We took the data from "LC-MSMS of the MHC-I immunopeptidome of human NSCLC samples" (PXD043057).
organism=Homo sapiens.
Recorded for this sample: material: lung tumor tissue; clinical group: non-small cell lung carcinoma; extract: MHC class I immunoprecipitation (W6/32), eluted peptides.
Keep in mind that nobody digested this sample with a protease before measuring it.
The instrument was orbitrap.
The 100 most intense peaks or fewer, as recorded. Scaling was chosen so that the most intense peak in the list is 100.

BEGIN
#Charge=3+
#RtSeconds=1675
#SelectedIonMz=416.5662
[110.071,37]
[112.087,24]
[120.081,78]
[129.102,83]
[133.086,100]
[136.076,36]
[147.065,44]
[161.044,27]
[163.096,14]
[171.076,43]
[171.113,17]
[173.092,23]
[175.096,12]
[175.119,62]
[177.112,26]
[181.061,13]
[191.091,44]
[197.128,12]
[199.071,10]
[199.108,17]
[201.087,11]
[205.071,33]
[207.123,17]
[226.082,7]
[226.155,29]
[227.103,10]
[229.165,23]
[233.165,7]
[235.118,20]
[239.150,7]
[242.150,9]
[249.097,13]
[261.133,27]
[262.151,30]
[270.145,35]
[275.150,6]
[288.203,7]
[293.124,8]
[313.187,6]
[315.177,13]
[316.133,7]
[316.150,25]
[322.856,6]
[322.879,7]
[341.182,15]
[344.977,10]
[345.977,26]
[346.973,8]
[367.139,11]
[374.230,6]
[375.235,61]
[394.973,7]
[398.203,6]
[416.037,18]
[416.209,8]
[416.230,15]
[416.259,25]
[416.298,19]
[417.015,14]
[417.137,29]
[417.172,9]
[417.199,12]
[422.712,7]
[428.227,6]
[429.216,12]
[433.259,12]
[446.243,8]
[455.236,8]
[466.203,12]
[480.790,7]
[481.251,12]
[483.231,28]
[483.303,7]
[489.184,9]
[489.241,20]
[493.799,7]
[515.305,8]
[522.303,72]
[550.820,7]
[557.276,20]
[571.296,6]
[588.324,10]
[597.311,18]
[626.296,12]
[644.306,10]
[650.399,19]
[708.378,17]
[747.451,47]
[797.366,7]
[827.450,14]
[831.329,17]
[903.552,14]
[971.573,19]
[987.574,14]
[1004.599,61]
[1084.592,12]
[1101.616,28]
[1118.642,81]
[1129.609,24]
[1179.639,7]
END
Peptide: ENTRPKFLSR
Probability: 99%
Modifications: none
Error: -1.2 ppm
Matched intensity: 33%
Bonds covered: 9 of 9
Organism: Homo sapiens
Neutral mass: 1246.677 Da
Residues whose order the peaks leave open: none
Marked peaks: 112.087 [imm(R-NH3)]; 120.081 [imm(F)]; 175.119 [y1]; 226.082 [b2-H2O]; 262.151 [y2]; 374.230 [y6++]; 375.235 [y3]; 428.227 [b7-H2O++]; 483.231 [b4-H2O]; 483.303 [int TRPK]; 493.799 [y8-H2O++]; 522.303 [y4]; 550.820 [y9-H2O++]; 650.399 [y5]; 708.378 [b6-H2O]; 747.451 [y6]; 903.552 [y7]; 987.574 [y8-NH3]; 1004.599 [y8]; 1101.616 [y9-NH3]; 1118.642 [y9]